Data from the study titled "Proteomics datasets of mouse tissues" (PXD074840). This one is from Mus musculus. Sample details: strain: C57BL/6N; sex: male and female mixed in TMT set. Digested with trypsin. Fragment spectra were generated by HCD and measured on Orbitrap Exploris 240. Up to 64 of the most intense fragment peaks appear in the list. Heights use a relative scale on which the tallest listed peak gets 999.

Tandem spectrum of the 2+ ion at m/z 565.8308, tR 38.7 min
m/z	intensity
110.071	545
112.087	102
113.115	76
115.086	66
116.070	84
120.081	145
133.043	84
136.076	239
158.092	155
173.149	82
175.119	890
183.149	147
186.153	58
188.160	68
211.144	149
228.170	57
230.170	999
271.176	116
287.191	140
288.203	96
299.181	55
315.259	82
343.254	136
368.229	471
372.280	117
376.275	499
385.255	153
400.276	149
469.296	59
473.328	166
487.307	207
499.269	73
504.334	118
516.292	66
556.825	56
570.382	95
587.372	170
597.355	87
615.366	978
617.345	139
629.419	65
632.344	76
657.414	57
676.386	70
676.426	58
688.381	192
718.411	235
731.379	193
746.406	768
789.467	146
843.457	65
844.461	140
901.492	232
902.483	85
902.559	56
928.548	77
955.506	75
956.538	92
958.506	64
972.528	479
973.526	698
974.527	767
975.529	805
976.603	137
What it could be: {"(+229.16)-GISQMPLR": 0.99}
Modified residues: a TMT 6/10/11-plex tag on the N-terminus; Bond coverage: 7 of 7; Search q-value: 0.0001; Taxon: Mus musculus; Precursor neutral mass: 1129.647 Da; Order not fixed by the main ion series: none
Explained peaks:
ion	m/z
imm R-NH3	112.09
y1-NH3	158.09
y1	175.12
cleaved tag	230.17
y2-NH3	271.18
b1	287.19
y2	288.20
y3-NH3	368.23
a2	372.28
y3	385.26
b2	400.28
b3-H2O	469.30
b3	487.31
y4-NH3	499.27
y4	516.29
p-H2O^2	556.83
a4	587.37
b4-H2O	597.36
b4	615.37
a5	718.41
y6	731.38
b5	746.41
b6	843.46
a7	928.55
b7	956.54